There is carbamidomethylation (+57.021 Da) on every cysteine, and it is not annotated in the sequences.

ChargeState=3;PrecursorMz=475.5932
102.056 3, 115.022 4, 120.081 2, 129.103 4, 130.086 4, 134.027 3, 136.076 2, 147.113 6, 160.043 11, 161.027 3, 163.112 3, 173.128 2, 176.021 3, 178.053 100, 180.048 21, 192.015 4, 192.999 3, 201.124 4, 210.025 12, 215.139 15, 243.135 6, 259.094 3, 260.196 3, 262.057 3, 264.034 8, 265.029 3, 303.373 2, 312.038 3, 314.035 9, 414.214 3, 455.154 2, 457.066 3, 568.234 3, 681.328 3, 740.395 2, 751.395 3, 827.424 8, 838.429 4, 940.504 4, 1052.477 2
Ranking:
- LEELISHDDIIK [0.99]
Modified residues: none; Monoisotopic mass: 1423.7559 Da; Matched intensity: 21%; Backbone bonds with an ion: 7 of 11; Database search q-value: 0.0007; Stretches of unproven order: L1-E2, E3-L4, H7-D9
Matched peaks: Imm-E = 102.056 | y1-H2O = 129.103 | y1-NH3 = 130.086 | y1 = 147.113 | a2 = 215.139 | b2 = 243.135 | y2 = 260.196 | y7++ = 414.214 | y6 = 740.395 | y7 = 827.424 | y8 = 940.504 | b9 = 1052.477

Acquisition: Digested with trypsin. The measurements used Q Exactive as the mass spectrometer and HCD for fragmentation.